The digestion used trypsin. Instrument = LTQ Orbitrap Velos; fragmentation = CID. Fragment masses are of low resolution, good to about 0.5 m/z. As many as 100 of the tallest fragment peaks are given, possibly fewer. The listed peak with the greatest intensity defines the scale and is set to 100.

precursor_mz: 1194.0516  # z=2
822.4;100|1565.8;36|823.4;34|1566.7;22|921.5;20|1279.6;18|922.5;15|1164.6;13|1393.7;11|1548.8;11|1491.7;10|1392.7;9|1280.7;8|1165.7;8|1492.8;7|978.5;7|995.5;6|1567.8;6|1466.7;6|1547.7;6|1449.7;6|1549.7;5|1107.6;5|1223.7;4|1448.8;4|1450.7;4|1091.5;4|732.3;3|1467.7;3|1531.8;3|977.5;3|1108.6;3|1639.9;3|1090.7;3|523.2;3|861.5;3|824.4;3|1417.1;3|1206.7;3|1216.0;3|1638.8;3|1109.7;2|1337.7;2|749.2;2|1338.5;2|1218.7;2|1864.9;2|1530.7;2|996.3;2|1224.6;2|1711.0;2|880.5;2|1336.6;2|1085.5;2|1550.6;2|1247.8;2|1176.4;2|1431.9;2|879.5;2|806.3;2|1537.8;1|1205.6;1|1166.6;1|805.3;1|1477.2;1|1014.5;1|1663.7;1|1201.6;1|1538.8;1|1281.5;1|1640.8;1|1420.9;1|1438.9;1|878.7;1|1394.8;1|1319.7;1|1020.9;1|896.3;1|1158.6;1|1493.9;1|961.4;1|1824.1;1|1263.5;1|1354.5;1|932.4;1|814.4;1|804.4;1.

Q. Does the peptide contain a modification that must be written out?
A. Modifications to report: none.

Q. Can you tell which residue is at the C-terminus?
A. Arginine, R.

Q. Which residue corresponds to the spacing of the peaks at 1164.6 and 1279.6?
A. The match is aspartate (D): gap 115.0, residue mass 115.0.

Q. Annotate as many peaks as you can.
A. y4 523.2, b7-NH3 732.3, b7 749.2, y7 822.4, y7 M+1 823.4, y8 921.5, y8 M+1 922.5, b9-H2O 977.5, b9-NH3 978.5, b9 995.5, b9 M+1 996.3, b10-NH3 1091.5, y9 1107.6, b10 1108.6, b10 M+1 1109.7, y10 1164.6, y10 M+1 1165.7, b11-NH3 1206.7, b11 1223.7, b11 M+1 1224.6, y11 1279.6, b12 1280.7, b12 M+1 1281.5, y12 1392.7, b13-H2O 1448.8, b13-NH3 1449.7, b13-NH3 M+1 1450.7, b13 1466.7, b13 M+1 1467.7, y13 1491.7, y13 M+1 1492.8, b14-H2O 1547.7, b14-NH3 1548.8, b14-NH3 M+1 1549.7, b14 1565.8, b14 M+1 1566.7, y14 1638.8, y14 M+1 1639.9, b17 1864.9

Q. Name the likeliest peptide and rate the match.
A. FAETDNAFVIDGWVPSDQYGR
Probability: 0.99

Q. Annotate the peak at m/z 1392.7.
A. mz=1392.7; ion=y12; description=the last 12 residues (IDGWVPSDQYGR), charge 1+

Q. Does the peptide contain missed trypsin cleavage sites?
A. Missed cleavages: none.

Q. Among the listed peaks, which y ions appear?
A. y4, y7, y8, y9, y10, y11, y12, y13 and y14.